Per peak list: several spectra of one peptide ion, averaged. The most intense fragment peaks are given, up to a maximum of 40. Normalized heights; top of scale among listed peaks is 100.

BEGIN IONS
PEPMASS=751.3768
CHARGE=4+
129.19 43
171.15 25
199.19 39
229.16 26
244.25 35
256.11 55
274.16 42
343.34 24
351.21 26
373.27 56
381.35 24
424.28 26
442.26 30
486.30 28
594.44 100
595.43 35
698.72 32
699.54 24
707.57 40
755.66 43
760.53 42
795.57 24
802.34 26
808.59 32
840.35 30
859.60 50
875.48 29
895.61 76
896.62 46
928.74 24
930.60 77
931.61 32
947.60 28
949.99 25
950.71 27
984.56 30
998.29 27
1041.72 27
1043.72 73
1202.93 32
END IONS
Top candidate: GSEVILGDDSHIHLYEN[Deamidated]GGISTLGGVHPK [90%]
Mods: deamidation on N17 | Chemical formula: C131H204N36O45 | Explained intensity: 42% | Residues the ladder does not order: G1-E3, G7-G19, G24-V26, P28-K29
Fragment annotation: y1-H2O at 129.19; y2 at 244.25; b3 at 274.16; b4 at 373.27; y3 at 381.35; b5 at 486.30; y6 at 594.44; y6 isotope at 595.43; y7 at 707.57; y23+++ at 802.34; y8 at 808.59; y9 at 895.61; y9 isotope at 896.62; b19++ at 998.29; y23++ at 1202.93

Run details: Organism(s): Zea mays. MS2 fragmentation method: HCD. Expect fragment mass errors of up to 0.5 m/z.